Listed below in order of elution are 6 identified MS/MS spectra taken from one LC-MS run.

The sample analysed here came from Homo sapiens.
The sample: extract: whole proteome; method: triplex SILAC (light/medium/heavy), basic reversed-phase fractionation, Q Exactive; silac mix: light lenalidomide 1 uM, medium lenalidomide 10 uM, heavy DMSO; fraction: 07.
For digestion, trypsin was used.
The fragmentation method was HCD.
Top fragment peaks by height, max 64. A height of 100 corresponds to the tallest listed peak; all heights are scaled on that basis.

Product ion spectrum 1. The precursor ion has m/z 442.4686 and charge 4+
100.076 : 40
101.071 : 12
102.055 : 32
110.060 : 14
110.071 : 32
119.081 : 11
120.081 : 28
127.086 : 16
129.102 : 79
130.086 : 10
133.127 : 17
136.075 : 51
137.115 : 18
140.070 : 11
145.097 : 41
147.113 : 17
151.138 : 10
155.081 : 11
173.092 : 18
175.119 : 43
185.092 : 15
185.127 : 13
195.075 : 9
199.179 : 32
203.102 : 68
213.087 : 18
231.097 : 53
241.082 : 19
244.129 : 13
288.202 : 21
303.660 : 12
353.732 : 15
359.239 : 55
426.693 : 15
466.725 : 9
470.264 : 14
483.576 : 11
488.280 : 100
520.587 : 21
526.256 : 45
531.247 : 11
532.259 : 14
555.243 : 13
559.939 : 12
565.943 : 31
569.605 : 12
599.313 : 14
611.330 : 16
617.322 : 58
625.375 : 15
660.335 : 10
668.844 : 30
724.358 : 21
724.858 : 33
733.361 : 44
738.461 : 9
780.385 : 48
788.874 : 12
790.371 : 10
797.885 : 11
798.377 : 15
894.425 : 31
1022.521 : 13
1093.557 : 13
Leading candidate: ATEEDKAKNYEEALR
Estimated confidence: confident, 99%
Alternative assignments: -
Modified residues: none
Protein: Vacuolar protein sorting-associated protein 4A (VPS4A, Q9UN37)
Order not shown by the fragments: none
Ion assignments:
100.076 : 40 [unknown]
101.071 : 12 [unknown]
102.055 : 32 [immonium E]
110.060 : 14 [unknown]
110.071 : 32 [unknown]
119.081 : 11 [unknown]
120.081 : 28 [unknown]
127.086 : 16 [unknown]
129.102 : 79 [unknown]
130.086 : 10 [unknown]
133.127 : 17 [unknown]
136.075 : 51 [immonium Y]
137.115 : 18 [unknown]
140.070 : 11 [unknown]
145.097 : 41 [a2]
147.113 : 17 [unknown]
151.138 : 10 [unknown]
155.081 : 11 [b2-18]
173.092 : 18 [b2]
175.119 : 43 [y1]
185.092 : 15 [unknown]
185.127 : 13 [AL internal]
195.075 : 9 [unknown]
199.179 : 32 [unknown]
203.102 : 68 [TE-28 internal]
213.087 : 18 [TE-18 internal]
231.097 : 53 [TE internal]
241.082 : 19 [unknown]
244.129 : 13 [DK internal]
288.202 : 21 [y2]
303.660 : 12 [unknown]
353.732 : 15 [unknown]
359.239 : 55 [y3]
426.693 : 15 [unknown]
466.725 : 9 [unknown]
470.264 : 14 [unknown]
483.576 : 11 [unknown]
488.280 : 100 [y4]
520.587 : 21 [unknown]
526.256 : 45 [unknown]
531.247 : 11 [unknown]
532.259 : 14 [y13(3+)]
555.243 : 13 [unknown]
559.939 : 12 [unknown]
565.943 : 31 [y14(3+)]
569.605 : 12 [unknown]
599.313 : 14 [y5-18]
611.330 : 16 [y10(2+)]
617.322 : 58 [y5]
625.375 : 15 [unknown]
660.335 : 10 [y11-17(2+)]
668.844 : 30 [y11(2+)]
724.358 : 21 [y12-18(2+)]
724.858 : 33 [y12-17(2+)]
733.361 : 44 [y12(2+)]
738.461 : 9 [unknown]
780.385 : 48 [y6]
788.874 : 12 [y13-18(2+)]
790.371 : 10 [unknown]
797.885 : 11 [y13(2+)]
798.377 : 15 [unknown]
894.425 : 31 [y7]
1022.521 : 13 [y8]
1093.557 : 13 [y9]

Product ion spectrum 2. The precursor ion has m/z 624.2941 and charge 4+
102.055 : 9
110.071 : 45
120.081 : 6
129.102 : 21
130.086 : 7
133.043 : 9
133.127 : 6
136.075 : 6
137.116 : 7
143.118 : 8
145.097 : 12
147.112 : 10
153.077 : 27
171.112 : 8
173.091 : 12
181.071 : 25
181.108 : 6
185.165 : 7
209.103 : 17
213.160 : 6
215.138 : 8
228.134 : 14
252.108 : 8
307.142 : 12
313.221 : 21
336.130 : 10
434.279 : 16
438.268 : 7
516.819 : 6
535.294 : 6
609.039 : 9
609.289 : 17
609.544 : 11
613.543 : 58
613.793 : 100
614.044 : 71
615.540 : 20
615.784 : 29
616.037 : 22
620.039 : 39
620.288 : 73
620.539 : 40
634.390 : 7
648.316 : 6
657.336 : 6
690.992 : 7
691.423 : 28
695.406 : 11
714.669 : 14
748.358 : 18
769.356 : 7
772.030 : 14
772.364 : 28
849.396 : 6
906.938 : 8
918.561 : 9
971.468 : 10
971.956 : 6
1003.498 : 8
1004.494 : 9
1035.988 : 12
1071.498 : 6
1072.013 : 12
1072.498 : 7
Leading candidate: [+43.0058]-HATAEEVEEEERDRIPGPVC[+57.0215]K
Estimated confidence: probable, 90%
Alternative assignments: -
Modified residues: carbamylation on the N-terminus and carbamidomethylation on C20
Protein: Ribosome biogenesis protein BRX1 homolog (BRIX1, Q8TDN6)
Order not shown by the fragments: V7-I15, P16-V19
Ion assignments:
102.055 : 9 [immonium E]
110.071 : 45 [immonium H]
120.081 : 6 [unknown]
129.102 : 21 [y1-18]
130.086 : 7 [y1-17]
133.043 : 9 [immonium C(cam)]
133.127 : 6 [unknown]
136.075 : 6 [unknown]
137.116 : 7 [unknown]
143.118 : 8 [unknown]
145.097 : 12 [unknown]
147.112 : 10 [y1]
153.077 : 27 [a1]
171.112 : 8 [unknown]
173.091 : 12 [unknown]
181.071 : 25 [b1]
181.108 : 6 [unknown]
185.165 : 7 [unknown]
209.103 : 17 [unknown]
213.160 : 6 [unknown]
215.138 : 8 [unknown]
228.134 : 14 [unknown]
252.108 : 8 [b2]
307.142 : 12 [y2]
313.221 : 21 [unknown]
336.130 : 10 [unknown]
434.279 : 16 [unknown]
438.268 : 7 [unknown]
516.819 : 6 [unknown]
535.294 : 6 [unknown]
609.039 : 9 [unknown]
609.289 : 17 [unknown]
609.544 : 11 [unknown]
613.543 : 58 [unknown]
613.793 : 100 [unknown]
614.044 : 71 [unknown]
615.540 : 20 [unknown]
615.784 : 29 [unknown]
616.037 : 22 [unknown]
620.039 : 39 [precursor-17(4+)]
620.288 : 73 [precursor-17(4+)+i]
620.539 : 40 [precursor-17(4+)+2i]
634.390 : 7 [unknown]
648.316 : 6 [unknown]
657.336 : 6 [y6]
690.992 : 7 [y17(3+)]
691.423 : 28 [unknown]
695.406 : 11 [unknown]
714.669 : 14 [y18(3+)]
748.358 : 18 [y19(3+)]
769.356 : 7 [unknown]
772.030 : 14 [y20(3+)]
772.364 : 28 [y20(3+)+i]
849.396 : 6 [unknown]
906.938 : 8 [y15(2+)]
918.561 : 9 [unknown]
971.468 : 10 [y16(2+)]
971.956 : 6 [unknown]
1003.498 : 8 [unknown]
1004.494 : 9 [unknown]
1035.988 : 12 [y17(2+)]
1071.498 : 6 [y18(2+)]
1072.013 : 12 [unknown]
1072.498 : 7 [unknown]

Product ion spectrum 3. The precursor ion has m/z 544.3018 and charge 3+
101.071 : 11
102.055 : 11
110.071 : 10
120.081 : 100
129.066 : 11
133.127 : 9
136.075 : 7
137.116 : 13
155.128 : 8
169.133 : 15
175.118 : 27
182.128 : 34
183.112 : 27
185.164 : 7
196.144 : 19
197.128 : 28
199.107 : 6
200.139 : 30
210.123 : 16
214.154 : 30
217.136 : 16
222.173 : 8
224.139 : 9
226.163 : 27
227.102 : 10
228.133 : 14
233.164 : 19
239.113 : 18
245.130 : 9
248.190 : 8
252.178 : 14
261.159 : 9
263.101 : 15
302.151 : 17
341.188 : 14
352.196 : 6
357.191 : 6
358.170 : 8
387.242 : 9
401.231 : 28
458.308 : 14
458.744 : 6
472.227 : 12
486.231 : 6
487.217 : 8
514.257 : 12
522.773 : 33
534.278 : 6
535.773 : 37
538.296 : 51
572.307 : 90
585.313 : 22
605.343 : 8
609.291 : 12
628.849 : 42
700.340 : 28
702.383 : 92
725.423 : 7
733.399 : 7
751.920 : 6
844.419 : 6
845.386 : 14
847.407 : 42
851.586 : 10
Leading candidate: QVFIVQDLEIRDR
Estimated confidence: probable, 95%
Alternative assignments: -
Modified residues: none
Protein: Autophagy-related protein 2 homolog B (ATG2B, Q96BY7)
Order not shown by the fragments: L8-D12
Ion assignments:
101.071 : 11 [a1]
102.055 : 11 [immonium E]
110.071 : 10 [unknown]
120.081 : 100 [immonium F]
129.066 : 11 [unknown]
133.127 : 9 [unknown]
136.075 : 7 [unknown]
137.116 : 13 [unknown]
155.128 : 8 [unknown]
169.133 : 15 [unknown]
175.118 : 27 [y1]
182.128 : 34 [unknown]
183.112 : 27 [unknown]
185.164 : 7 [unknown]
196.144 : 19 [unknown]
197.128 : 28 [unknown]
199.107 : 6 [unknown]
200.139 : 30 [a2]
210.123 : 16 [b2-18]
214.154 : 30 [unknown]
217.136 : 16 [unknown]
222.173 : 8 [unknown]
224.139 : 9 [unknown]
226.163 : 27 [unknown]
227.102 : 10 [unknown]
228.133 : 14 [b2]
233.164 : 19 [FI-28 internal]
239.113 : 18 [unknown]
245.130 : 9 [unknown]
248.190 : 8 [unknown]
252.178 : 14 [unknown]
261.159 : 9 [FI internal]
263.101 : 15 [unknown]
302.151 : 17 [unknown]
341.188 : 14 [unknown]
352.196 : 6 [unknown]
357.191 : 6 [b3-18]
358.170 : 8 [unknown]
387.242 : 9 [unknown]
401.231 : 28 [y6(2+)]
458.308 : 14 [unknown]
458.744 : 6 [y7(2+)]
472.227 : 12 [unknown]
486.231 : 6 [unknown]
487.217 : 8 [unknown]
514.257 : 12 [y8-17(2+)]
522.773 : 33 [y8(2+)]
534.278 : 6 [unknown]
535.773 : 37 [unknown]
538.296 : 51 [precursor-18(3+)]
572.307 : 90 [y9(2+)]
585.313 : 22 [unknown]
605.343 : 8 [unknown]
609.291 : 12 [unknown]
628.849 : 42 [y10(2+)]
700.340 : 28 [unknown]
702.383 : 92 [y11(2+)]
725.423 : 7 [unknown]
733.399 : 7 [unknown]
751.920 : 6 [y12(2+)]
844.419 : 6 [unknown]
845.386 : 14 [unknown]
847.407 : 42 [unknown]
851.586 : 10 [unknown]

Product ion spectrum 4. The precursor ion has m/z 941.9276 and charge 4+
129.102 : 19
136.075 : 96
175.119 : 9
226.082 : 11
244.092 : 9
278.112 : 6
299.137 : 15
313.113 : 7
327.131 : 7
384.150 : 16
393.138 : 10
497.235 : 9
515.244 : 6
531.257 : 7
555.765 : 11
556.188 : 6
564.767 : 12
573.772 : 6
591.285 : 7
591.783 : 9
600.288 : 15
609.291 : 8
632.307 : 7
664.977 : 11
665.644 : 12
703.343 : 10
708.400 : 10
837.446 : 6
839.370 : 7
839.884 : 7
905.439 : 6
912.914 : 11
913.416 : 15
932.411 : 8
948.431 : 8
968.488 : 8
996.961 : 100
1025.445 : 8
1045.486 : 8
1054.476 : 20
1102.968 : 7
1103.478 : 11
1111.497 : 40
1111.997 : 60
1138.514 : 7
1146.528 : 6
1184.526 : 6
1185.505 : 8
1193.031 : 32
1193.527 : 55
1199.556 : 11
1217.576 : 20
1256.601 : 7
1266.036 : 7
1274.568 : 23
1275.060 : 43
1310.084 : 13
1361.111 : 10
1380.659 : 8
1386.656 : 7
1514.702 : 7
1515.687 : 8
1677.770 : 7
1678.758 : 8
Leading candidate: ENSALKEC[+57.0215]LTAYYNDPAFYEEC[+57.0215]KMEYLKER
Estimated confidence: confident, 99%
Alternative assignments: -
Modified residues: carbamidomethylation on C8 and carbamidomethylation on C22
Protein: COX assembly mitochondrial protein homolog (CMC1, Q7Z7K0)
Order not shown by the fragments: E1-N2, S3-L5, K6-C8, C22-K23, Y26-E29
Ion assignments:
129.102 : 19 [unknown]
136.075 : 96 [immonium Y]
175.119 : 9 [y1]
226.082 : 11 [b2-18]
244.092 : 9 [b2]
278.112 : 6 [YN internal]
299.137 : 15 [YY-28 internal]
313.113 : 7 [b3-18]
327.131 : 7 [YY internal]
384.150 : 16 [b4-18]
393.138 : 10 [YND internal]
497.235 : 9 [b5-18]
515.244 : 6 [b5]
531.257 : 7 [LKEC[+57.0215] internal]
555.765 : 11 [unknown]
556.188 : 6 [unknown]
564.767 : 12 [b10-18(2+)]
573.772 : 6 [b10(2+)]
591.285 : 7 [unknown]
591.783 : 9 [unknown]
600.288 : 15 [b11-18(2+)]
609.291 : 8 [b11(2+)]
632.307 : 7 [unknown]
664.977 : 11 [y15(3+)]
665.644 : 12 [unknown]
703.343 : 10 [unknown]
708.400 : 10 [y5]
837.446 : 6 [y6]
839.370 : 7 [y12(2+)]
839.884 : 7 [unknown]
905.439 : 6 [unknown]
912.914 : 11 [y13(2+)]
913.416 : 15 [y13(2+)+i]
932.411 : 8 [b8]
948.431 : 8 [y14(2+)]
968.488 : 8 [y7]
996.961 : 100 [y15(2+)]
1025.445 : 8 [unknown]
1045.486 : 8 [b9]
1054.476 : 20 [y16(2+)]
1102.968 : 7 [y17-17(2+)]
1103.478 : 11 [y17-17(2+)+i]
1111.497 : 40 [y17(2+)]
1111.997 : 60 [y17(2+)+i]
1138.514 : 7 [unknown]
1146.528 : 6 [b10]
1184.526 : 6 [y18-17(2+)]
1185.505 : 8 [unknown]
1193.031 : 32 [y18(2+)]
1193.527 : 55 [y18(2+)+i]
1199.556 : 11 [b11-18]
1217.576 : 20 [b11]
1256.601 : 7 [y9]
1266.036 : 7 [y19-17(2+)]
1274.568 : 23 [y19(2+)]
1275.060 : 43 [y19(2+)+i]
1310.084 : 13 [y20(2+)]
1361.111 : 10 [unknown]
1380.659 : 8 [b12]
1386.656 : 7 [unknown]
1514.702 : 7 [y11]
1515.687 : 8 [unknown]
1677.770 : 7 [y12]
1678.758 : 8 [unknown]

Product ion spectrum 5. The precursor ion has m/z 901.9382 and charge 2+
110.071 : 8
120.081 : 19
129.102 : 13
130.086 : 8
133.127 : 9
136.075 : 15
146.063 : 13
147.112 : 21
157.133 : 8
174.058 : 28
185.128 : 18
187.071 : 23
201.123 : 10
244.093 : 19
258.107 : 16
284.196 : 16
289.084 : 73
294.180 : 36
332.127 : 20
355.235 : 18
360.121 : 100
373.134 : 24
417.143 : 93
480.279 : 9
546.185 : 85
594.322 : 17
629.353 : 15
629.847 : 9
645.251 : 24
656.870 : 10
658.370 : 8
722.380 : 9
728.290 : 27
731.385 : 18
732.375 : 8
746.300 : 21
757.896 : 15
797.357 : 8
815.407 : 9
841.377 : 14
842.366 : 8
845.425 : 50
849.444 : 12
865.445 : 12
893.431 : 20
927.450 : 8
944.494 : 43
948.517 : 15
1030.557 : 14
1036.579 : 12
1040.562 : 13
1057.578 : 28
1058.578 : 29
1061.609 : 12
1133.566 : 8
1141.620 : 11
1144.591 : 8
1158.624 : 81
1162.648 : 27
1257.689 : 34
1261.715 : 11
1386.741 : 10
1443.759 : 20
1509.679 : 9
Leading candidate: [+42.0106]-MDAGEVTLVNHNSVFK
Estimated confidence: confident, 99%
Alternative assignments: -
Modified residues: acetylation on the N-terminus
Protein: Sentrin-specific protease 1 (SENP1, Q9P0U3)
Order not shown by the fragments: S13-V14
Ion assignments:
110.071 : 8 [immonium H]
120.081 : 19 [immonium F]
129.102 : 13 [y1-18]
130.086 : 8 [y1-17]
133.127 : 9 [unknown]
136.075 : 15 [unknown]
146.063 : 13 [a1]
147.112 : 21 [y1]
157.133 : 8 [unknown]
174.058 : 28 [b1]
185.128 : 18 [unknown]
187.071 : 23 [DA internal]
201.123 : 10 [VT internal]
244.093 : 19 [DAG internal]
258.107 : 16 [AGE internal]
284.196 : 16 [unknown]
289.084 : 73 [b2]
294.180 : 36 [y2]
332.127 : 20 [a3]
355.235 : 18 [unknown]
360.121 : 100 [b3]
373.134 : 24 [DAGE internal]
417.143 : 93 [b4]
480.279 : 9 [y4]
546.185 : 85 [b5]
594.322 : 17 [y5]
629.353 : 15 [y11(2+)]
629.847 : 9 [unknown]
645.251 : 24 [b6]
656.870 : 10 [unknown]
658.370 : 8 [unknown]
722.380 : 9 [y13(2+)]
728.290 : 27 [b7-18]
731.385 : 18 [y6]
732.375 : 8 [unknown]
746.300 : 21 [b7]
757.896 : 15 [y14(2+)]
797.357 : 8 [unknown]
815.407 : 9 [y15(2+)]
841.377 : 14 [b8-18]
842.366 : 8 [unknown]
845.425 : 50 [y7]
849.444 : 12 [unknown]
865.445 : 12 [unknown]
893.431 : 20 [precursor-17(2+)]
927.450 : 8 [unknown]
944.494 : 43 [y8]
948.517 : 15 [unknown]
1030.557 : 14 [unknown]
1036.579 : 12 [unknown]
1040.562 : 13 [unknown]
1057.578 : 28 [y9]
1058.578 : 29 [y9+i]
1061.609 : 12 [unknown]
1133.566 : 8 [unknown]
1141.620 : 11 [unknown]
1144.591 : 8 [unknown]
1158.624 : 81 [y10]
1162.648 : 27 [unknown]
1257.689 : 34 [y11]
1261.715 : 11 [unknown]
1386.741 : 10 [y12]
1443.759 : 20 [y13]
1509.679 : 9 [b14]

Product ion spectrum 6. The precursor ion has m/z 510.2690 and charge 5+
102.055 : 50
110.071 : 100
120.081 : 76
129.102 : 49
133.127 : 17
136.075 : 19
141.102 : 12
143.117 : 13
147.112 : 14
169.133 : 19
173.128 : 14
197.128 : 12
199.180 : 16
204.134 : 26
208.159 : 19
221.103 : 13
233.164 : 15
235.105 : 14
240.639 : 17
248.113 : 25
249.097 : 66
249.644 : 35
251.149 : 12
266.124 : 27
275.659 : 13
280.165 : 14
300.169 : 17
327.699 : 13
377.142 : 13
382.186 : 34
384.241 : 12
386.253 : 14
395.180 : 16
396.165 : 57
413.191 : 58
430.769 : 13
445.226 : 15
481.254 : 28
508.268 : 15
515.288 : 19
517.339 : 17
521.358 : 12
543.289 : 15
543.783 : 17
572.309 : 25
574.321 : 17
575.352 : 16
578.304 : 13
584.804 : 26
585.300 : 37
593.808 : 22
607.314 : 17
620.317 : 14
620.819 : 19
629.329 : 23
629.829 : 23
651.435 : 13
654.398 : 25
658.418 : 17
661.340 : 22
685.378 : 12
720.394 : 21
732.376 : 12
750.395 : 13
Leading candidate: QHFIPFHPVTAENDFLHSLLGK
Estimated confidence: probable, 90%
Alternative assignments: -
Modified residues: none
Protein: Dedicator of cytokinesis protein 2 (DOCK2, Q92608)
Order not shown by the fragments: Q1-H2, I4-E12, D14-F15, H17-L20
Ion assignments:
102.055 : 50 [immonium E]
110.071 : 100 [immonium H]
120.081 : 76 [immonium F]
129.102 : 49 [y1-18]
133.127 : 17 [unknown]
136.075 : 19 [unknown]
141.102 : 12 [unknown]
143.117 : 13 [unknown]
147.112 : 14 [y1]
169.133 : 19 [PV-28 internal]
173.128 : 14 [unknown]
197.128 : 12 [PV internal]
199.180 : 16 [unknown]
204.134 : 26 [y2]
208.159 : 19 [unknown]
221.103 : 13 [unknown]
233.164 : 15 [unknown]
235.105 : 14 [unknown]
240.639 : 17 [unknown]
248.113 : 25 [b2-18]
249.097 : 66 [b2-17]
249.644 : 35 [unknown]
251.149 : 12 [LH internal]
266.124 : 27 [b2]
275.659 : 13 [unknown]
280.165 : 14 [unknown]
300.169 : 17 [unknown]
327.699 : 13 [y6(2+)]
377.142 : 13 [NDF internal]
382.186 : 34 [PFH internal]
384.241 : 12 [y7(2+)]
386.253 : 14 [unknown]
395.180 : 16 [b3-18]
396.165 : 57 [b3-17]
413.191 : 58 [b3]
430.769 : 13 [unknown]
445.226 : 15 [b7-18(2+)]
481.254 : 28 [FHPV internal]
508.268 : 15 [b4-18]
515.288 : 19 [y9(2+)]
517.339 : 17 [unknown]
521.358 : 12 [unknown]
543.289 : 15 [b9-18(2+)]
543.783 : 17 [b9-17(2+)]
572.309 : 25 [y10(2+)]
574.321 : 17 [unknown]
575.352 : 16 [unknown]
578.304 : 13 [PFHPV internal]
584.804 : 26 [unknown]
585.300 : 37 [unknown]
593.808 : 22 [b10-18(2+)]
607.314 : 17 [unknown]
620.317 : 14 [unknown]
620.819 : 19 [unknown]
629.329 : 23 [b11-18(2+)]
629.829 : 23 [b11-18(2+)+i]
651.435 : 13 [unknown]
654.398 : 25 [unknown]
658.418 : 17 [unknown]
661.340 : 22 [unknown]
685.378 : 12 [unknown]
720.394 : 21 [unknown]
732.376 : 12 [unknown]
750.395 : 13 [unknown]